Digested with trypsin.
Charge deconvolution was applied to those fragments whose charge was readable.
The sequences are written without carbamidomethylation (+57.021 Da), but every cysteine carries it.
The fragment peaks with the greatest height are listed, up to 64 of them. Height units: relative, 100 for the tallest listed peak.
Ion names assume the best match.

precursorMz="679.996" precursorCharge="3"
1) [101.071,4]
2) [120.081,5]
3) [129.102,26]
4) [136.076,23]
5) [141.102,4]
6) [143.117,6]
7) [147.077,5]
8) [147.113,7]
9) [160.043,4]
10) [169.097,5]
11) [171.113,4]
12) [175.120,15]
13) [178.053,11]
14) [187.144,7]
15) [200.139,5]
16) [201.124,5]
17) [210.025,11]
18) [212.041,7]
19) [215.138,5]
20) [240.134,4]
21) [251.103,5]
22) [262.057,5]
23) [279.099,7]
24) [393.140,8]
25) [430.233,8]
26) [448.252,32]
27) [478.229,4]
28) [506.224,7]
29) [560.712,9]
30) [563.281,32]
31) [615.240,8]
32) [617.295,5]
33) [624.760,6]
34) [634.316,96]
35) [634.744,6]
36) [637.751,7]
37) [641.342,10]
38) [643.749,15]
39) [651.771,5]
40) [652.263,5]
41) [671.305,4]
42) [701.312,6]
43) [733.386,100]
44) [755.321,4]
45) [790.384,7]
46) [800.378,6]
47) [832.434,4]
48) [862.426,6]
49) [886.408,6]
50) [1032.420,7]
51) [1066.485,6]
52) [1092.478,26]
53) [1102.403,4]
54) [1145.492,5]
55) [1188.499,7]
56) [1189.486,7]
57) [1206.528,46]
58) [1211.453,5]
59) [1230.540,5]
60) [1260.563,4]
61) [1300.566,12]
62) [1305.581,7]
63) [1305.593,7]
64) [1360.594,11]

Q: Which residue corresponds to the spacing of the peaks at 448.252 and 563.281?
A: The interval measures 115.029 and matches aspartate (D), residue mass 115.027.

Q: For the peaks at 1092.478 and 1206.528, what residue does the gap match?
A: The gap equals 114.050 and corresponds to asparagine (N), which has a residue mass of 114.043.

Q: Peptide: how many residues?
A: 18 amino acid residues.

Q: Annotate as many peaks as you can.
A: 733.386 [b6], 634.316 [b5], 1206.528 [b10], 448.252 [y4], 563.281 [y5], 1092.478 [b9], 136.076 [imm Y], 175.120 [y1], 393.140 [b3], 430.233 [y4-H2O], 1189.486 [b10-NH3], 279.099 [b2], 506.224 [b4], 1188.499 [b10-H2O], 1305.593 [b11], 862.426 [b7], 143.117 [int(VA-CO)], 617.295 [b5-NH3], 251.103 [a2], 171.113 [int(VA)], 478.229 [a4]

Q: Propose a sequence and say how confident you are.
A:
1. YDNIKVEDDNVVADTATR (0.99)

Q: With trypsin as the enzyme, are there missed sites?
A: Yes: after K5 (1 in all).

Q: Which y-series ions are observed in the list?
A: y1, y4 and y5.

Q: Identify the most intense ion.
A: Ion b6 is the peak at m/z 733.386: the first 6 residues (YDNIKV), charge 1+.

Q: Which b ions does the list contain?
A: b2, b3, b4, b5, b6, b7, b9, b10 and b11.